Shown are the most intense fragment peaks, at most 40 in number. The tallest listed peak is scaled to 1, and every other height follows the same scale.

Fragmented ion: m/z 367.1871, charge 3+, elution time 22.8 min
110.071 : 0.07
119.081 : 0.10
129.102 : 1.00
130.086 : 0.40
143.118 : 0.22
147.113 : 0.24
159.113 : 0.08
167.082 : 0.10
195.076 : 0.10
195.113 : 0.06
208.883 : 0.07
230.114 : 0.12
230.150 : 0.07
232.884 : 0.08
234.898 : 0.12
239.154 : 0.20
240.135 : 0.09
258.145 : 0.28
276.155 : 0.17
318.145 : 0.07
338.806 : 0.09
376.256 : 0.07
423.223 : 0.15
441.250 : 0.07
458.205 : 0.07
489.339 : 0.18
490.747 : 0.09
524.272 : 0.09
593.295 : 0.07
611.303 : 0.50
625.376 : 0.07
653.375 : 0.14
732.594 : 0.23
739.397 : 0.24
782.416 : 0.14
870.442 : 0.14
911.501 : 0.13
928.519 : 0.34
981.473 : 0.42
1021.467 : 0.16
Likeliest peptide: TQMKSTFEK, high, 99%
Chemical formula: C47H78N12O16S | Theoretical neutral mass: 1098.5379 Da | Precursor error: +1.4 ppm | Share of listed intensity explained: 56% | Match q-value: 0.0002 | Order taken from the database: T1-Q2
Fragment matches: y1-H2O at 129.102; y5 at 611.303; y8-NH3 at 981.473; y1-NH3 at 130.086; y2-H2O at 258.145; y1 at 147.113; y6 at 739.397; y2 at 276.155; y3 at 423.223; y7 at 870.442; b2 at 230.114; y4 at 524.272; y8-H2O++ at 490.747; y5-H2O at 593.295

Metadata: Sample from Homo sapiens. Sample conditions: material: primary tumor tissue (colon); clinical group: gastrointestinal stromal tumor; extract: HLA class I peptides (W6/32 immunoprecipitation). The spectra come from peptides that were not subjected to protease digestion. These spectra were measured on Orbitrap Ascend.